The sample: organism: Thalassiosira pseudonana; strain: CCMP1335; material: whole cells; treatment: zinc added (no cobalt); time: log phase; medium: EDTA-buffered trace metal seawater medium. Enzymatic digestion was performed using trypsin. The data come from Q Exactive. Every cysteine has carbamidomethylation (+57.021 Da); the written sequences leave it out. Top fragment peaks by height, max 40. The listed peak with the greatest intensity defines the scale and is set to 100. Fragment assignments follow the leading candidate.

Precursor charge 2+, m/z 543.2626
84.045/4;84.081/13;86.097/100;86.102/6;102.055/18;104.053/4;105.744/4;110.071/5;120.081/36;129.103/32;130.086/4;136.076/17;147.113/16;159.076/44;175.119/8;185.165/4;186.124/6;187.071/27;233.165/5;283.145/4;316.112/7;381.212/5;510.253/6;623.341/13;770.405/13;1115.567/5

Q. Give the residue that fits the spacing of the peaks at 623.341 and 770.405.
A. Here the gap is 147.064, a match for phenylalanine (F) with its residue mass of 147.068.

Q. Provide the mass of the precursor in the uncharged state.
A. Multiplying (m/z − 1.00728) by 2 gives a neutral mass of 1084.511 Da.

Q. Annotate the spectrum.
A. [(147.11, "y1 +K"), (381.21, "y3 +SF"), (510.25, "y4 +E"), (623.34, "y5 +I"), (770.41, "y6 +F"), (187.07, "b2 +DA"), (316.11, "b3 +E"), (129.10, "y1-18"), (130.09, "y1-17"), (159.08, "a2"), (84.05, "immonium E-18"), (84.08, "immonium K-17"), (86.10, "immonium L/I"), (102.06, "immonium E"), (120.08, "immonium F")]

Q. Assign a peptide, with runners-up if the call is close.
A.
- DAEFIESFK (prob. 0.99)